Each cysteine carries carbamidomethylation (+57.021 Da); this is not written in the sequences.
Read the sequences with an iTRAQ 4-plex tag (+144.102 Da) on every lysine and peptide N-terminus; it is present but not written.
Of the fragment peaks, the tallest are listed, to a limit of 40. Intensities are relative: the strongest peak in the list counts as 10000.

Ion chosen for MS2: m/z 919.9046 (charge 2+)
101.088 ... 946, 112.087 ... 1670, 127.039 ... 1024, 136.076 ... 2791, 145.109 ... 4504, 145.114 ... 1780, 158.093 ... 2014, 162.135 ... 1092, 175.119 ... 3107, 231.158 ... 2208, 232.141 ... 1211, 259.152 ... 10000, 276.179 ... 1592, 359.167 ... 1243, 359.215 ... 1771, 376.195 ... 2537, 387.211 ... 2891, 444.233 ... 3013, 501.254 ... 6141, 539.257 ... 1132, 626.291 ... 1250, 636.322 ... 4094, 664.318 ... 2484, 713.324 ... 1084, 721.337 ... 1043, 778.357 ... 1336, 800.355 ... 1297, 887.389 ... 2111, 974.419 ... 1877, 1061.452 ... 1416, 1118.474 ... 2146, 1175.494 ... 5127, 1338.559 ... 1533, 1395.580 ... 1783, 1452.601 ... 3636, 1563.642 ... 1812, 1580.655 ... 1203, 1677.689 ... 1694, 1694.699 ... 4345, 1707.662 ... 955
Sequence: NQGGYGGSSSSSSYGSGR
Confidence: 0.99
Mods: only the fixed ones
Chemical formula: C70[13C]3H111N24[15N]O31
Intensity explained: 86%
Backbone bonds with an ion: 16 of 17
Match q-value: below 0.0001
Measured neutral mass: 1837.795 Da
Order taken from the database: G15-S16
Assigned peaks: {"112.09": "immonium R-NH3", "136.08": "immonium Y", "145.11": "cleaved tag", "158.09": "y1-NH3", "175.12": "y1", "231.16": "a1", "232.14": "y2", "259.15": "b1", "359.17": "y4-NH3", "359.22": "a2", "376.20": "y4", "387.21": "b2", "444.23": "b3", "501.25": "b4", "539.26": "y5", "626.29": "y6", "636.32": "a5", "664.32": "b5", "713.32": "y7", "721.34": "b6", "778.36": "b7", "800.36": "y8", "887.39": "y9", "974.42": "y10", "1061.45": "y11", "1118.47": "y12", "1175.49": "y13", "1338.56": "y14", "1395.58": "y15", "1452.60": "y16", "1563.64": "y17-NH3", "1580.66": "y17"}

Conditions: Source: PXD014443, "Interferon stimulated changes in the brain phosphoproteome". Organism: Mus musculus. Conditions of this sample: material: primary astrocytes; extract: singly phosphorylated peptides; fraction: 2. Digested with trypsin. Instrument used: Q Exactive.